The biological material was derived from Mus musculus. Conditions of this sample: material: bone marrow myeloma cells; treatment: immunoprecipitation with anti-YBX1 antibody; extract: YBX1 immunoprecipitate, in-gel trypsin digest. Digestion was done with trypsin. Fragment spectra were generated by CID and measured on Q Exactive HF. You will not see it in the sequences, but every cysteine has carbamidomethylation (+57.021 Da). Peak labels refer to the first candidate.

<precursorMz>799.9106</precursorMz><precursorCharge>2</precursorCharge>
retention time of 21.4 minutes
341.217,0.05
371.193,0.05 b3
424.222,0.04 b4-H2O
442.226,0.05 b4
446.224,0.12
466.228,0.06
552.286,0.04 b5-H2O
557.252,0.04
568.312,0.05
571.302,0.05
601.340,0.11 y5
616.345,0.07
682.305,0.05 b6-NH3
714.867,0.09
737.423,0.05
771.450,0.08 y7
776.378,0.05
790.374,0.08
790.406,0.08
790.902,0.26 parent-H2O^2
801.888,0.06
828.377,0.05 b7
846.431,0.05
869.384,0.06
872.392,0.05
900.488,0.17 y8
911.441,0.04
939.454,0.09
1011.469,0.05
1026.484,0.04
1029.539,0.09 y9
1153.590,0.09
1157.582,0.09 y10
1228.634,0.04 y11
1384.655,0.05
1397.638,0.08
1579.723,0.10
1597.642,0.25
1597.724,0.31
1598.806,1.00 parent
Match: QELAQEEGINQALR - 0.90
Modified residues: none; Error: +0.4 ppm; Cleavages seen: 6 of 13; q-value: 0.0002; Neutral mass: 1597.807 Da